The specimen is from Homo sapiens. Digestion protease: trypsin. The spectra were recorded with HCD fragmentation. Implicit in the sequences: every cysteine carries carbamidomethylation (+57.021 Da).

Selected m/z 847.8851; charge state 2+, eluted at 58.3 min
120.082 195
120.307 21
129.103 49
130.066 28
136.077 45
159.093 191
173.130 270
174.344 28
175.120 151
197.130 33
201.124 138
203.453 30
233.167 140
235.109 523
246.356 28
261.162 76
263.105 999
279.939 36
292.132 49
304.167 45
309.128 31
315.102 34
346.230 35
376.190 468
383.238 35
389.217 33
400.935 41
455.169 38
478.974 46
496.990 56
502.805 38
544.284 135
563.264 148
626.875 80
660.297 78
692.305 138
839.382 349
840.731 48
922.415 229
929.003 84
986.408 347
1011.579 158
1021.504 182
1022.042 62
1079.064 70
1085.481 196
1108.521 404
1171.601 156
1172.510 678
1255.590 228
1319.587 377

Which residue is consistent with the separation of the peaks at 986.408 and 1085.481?
They sit 99.073 apart, and that matches valine (V) (residue mass 99.068).

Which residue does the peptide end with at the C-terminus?
Arginine (R).

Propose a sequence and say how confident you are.
1. DFLFSVM[Oxidation]FEQMER - very strong

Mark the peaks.
imm F = 120.082; y1 = 175.120; internal FL-CO = 233.167; a2 = 235.109; internal FL = 261.162; b2 = 263.105; y2 = 304.167; b3 = 376.190; y4 = 563.264; y10++ = 660.297; y5 = 692.305; y6 = 839.382; y7-CH4SO = 922.415; y7 = 986.408; y8 = 1085.481; y9-CH4SO = 1108.521; y9 = 1172.510; y10-CH4SO = 1255.590; y10 = 1319.587

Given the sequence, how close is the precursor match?
The calculated m/z is 847.8813, so the error is +4.5 ppm.

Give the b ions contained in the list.
b2 and b3.

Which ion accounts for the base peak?
You are looking at b2 at m/z 263.105, which corresponds to the first 2 residues (DF), charge 1+.

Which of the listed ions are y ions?
y1, y2, y4, y5, y6, y7, y8, y9 and y10.